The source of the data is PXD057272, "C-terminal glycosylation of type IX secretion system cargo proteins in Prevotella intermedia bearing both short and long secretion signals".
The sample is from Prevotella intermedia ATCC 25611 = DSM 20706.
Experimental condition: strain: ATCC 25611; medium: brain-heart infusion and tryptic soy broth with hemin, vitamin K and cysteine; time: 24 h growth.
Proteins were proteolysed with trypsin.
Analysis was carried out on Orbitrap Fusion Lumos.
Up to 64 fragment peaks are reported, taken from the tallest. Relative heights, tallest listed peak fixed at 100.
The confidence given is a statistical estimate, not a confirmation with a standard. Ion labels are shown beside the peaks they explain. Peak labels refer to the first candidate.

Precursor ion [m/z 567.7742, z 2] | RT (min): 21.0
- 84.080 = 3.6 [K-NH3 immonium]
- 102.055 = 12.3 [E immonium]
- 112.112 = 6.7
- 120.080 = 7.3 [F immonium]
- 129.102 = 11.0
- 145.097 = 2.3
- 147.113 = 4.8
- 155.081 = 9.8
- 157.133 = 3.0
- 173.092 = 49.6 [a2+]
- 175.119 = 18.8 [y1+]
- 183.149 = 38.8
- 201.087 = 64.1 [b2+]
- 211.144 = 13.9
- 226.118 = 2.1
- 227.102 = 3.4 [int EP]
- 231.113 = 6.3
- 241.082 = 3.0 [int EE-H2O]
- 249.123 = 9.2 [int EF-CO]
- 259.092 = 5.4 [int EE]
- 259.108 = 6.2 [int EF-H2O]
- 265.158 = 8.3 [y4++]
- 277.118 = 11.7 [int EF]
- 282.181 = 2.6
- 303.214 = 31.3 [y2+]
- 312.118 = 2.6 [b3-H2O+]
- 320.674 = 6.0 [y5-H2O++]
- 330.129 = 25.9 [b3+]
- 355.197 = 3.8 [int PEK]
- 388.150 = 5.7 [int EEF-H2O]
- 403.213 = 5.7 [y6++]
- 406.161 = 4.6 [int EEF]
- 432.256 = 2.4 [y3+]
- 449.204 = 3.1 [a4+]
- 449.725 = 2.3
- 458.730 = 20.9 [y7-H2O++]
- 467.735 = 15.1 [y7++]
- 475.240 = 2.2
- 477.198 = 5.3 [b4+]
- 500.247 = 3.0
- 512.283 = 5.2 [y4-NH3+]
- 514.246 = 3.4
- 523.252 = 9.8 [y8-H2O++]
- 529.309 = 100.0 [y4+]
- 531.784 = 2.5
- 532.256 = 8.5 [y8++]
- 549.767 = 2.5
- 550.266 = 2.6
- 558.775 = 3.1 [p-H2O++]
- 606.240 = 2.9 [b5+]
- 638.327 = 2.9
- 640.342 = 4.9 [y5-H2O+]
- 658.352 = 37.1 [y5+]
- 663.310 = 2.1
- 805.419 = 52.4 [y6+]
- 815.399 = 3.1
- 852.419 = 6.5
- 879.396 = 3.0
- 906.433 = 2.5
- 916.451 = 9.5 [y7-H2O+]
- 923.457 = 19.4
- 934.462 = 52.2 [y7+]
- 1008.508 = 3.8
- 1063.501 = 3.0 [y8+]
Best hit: AEEFEPEKR
Probability: 0.99
Mods: none
Formula: C49H75N13O18
Calculated monoisotopic mass: 1133.5353 Da
Mass error: -1.3 ppm
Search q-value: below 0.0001
Neutral mass: 1133.534 Da
Residues whose order the peaks leave open: none